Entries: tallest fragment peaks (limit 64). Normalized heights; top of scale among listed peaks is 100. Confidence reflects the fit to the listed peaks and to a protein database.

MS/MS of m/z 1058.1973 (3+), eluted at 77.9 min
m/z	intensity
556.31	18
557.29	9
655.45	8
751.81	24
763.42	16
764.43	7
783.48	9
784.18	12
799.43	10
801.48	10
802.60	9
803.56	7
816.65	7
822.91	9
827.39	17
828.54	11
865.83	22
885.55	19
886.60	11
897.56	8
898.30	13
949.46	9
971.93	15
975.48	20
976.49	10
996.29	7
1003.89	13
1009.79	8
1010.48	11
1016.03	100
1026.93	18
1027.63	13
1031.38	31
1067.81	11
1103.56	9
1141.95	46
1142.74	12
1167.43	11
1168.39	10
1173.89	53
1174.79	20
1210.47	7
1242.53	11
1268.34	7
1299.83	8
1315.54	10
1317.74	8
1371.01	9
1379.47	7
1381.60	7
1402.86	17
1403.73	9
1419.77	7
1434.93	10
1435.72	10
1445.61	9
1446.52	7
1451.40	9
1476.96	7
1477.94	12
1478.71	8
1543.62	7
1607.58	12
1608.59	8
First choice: [+42.0106]-M[+15.9949]NGTLDHPDQPDLDAIK[+304.2054]M[+15.9949]FVGQVPR
Est. probability: 99%
Modified residues: acetylation on the N-terminus, oxidation on M1, an iTRAQ 8-plex tag on K17 and oxidation on M18 | Molecular formula: C130[13C]7H218N37[15N]O44S2 | Calculated monoisotopic mass: 3171.5636 Da | Error: +2.0 ppm | Share of listed intensity explained: 29% | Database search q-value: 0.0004
Assigned peaks:
556.31,y5
655.45,y6
949.46,y8
1381.60,y9
783.48,y11++
897.56,y13++
1003.89,y15++
1067.81,y16++
1173.89,y18++
1242.53,y19++
1299.83,y20++
827.39,b7
1167.43,b10
1379.47,b12
1607.58,b14
1451.40,b23++
1476.96,y10-H2O
1103.56,b17-H2O++
828.54,b7 isotope
1168.39,b10 isotope
1608.59,b14 isotope

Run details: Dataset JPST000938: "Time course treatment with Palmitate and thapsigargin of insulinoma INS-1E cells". The biological source of the sample is Rattus rattus. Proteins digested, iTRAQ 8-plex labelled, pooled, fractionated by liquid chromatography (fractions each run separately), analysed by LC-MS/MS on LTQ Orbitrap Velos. Conditions of this sample: material: INS-1E insulinoma cells; strain: INS-1E. The proteins underwent trypsin digestion. Spectra were acquired by CID fragmentation; the instrument was LTQ Orbitrap Velos. Fragment masses are of low resolution, good to about 0.5 m/z.